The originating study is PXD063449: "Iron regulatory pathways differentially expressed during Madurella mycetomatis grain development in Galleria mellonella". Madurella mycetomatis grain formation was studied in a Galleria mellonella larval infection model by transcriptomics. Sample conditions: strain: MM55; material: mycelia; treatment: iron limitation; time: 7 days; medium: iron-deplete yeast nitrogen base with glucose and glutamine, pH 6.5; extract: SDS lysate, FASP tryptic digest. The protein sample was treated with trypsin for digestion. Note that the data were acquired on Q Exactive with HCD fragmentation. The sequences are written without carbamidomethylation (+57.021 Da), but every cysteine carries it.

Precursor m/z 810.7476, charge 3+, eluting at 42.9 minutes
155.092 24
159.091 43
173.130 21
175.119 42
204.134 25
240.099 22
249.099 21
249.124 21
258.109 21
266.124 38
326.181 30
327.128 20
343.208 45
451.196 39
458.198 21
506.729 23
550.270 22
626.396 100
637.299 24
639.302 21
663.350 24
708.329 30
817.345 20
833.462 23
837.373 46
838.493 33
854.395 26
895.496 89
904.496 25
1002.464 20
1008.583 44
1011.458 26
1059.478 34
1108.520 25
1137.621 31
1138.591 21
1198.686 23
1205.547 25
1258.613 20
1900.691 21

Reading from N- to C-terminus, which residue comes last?
Arginine (R)

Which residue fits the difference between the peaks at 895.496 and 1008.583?
Between the peaks lies a gap of 113.087, matching leucine or isoleucine (L/I), for which the residue mass is 113.084.

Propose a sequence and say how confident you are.
HQEELAEKEAQELGPDGLIPAR, 99%

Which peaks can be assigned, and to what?
175.119: y1; 343.208: y3; 626.396: y6; 895.496: y9; 1008.583: y10; 1137.621: y11; 266.124: b2; 637.299: b5; 708.329: b6; 837.373: b7; 326.181: y3-NH3; 249.099: b2-NH3; 240.099: int. QE-H2O; 258.109: int. QE; 327.128: int. GPDG

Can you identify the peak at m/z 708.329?
m/z 708.329: b6, the first 6 residues (HQEELA), charge 1+.

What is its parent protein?
Altered inheritance of mitochondria protein 21 (MMYC01_207690, A0A175VXC8), residues 538 to 559.